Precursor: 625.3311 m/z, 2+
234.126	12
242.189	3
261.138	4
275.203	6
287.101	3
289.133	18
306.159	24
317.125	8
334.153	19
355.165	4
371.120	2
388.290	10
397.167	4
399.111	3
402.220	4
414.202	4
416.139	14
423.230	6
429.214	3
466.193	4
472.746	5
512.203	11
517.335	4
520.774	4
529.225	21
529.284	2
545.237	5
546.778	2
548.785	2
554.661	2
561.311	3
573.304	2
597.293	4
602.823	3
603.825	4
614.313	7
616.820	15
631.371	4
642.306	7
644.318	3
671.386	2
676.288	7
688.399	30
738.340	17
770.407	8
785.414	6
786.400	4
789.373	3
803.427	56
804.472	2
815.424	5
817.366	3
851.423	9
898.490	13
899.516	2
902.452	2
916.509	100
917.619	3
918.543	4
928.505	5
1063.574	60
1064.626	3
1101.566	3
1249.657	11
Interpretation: WFLDGNELKK (secure, 99%)
Modified residues: none
Elemental formula: C59H88N14O16
Precursor mass error: -2.1 ppm
Matched intensity: 61%
Observed mass: 1248.648 Da
Peak assignments: 275.20 y2, 388.29 y3, 517.34 y4, 631.37 y5, 688.40 y6, 803.43 y7, 402.22 y7(2+), 916.51 y8, 1063.57 y9, 334.15 b2, 785.41 y7-H2O, 786.40 y7-NH3, 898.49 y8-H2O, 306.16 a2, 616.82 precursor-NH3(2+), 1249.66 precursor, 287.10 int. DGN, 416.14 int. DGNE

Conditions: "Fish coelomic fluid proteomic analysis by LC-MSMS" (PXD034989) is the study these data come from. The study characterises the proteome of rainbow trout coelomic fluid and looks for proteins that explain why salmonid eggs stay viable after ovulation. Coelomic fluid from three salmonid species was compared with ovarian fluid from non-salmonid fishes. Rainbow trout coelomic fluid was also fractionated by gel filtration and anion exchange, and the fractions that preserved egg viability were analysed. Digested with trypsin. Instrument of acquisition: timsTOF Pro.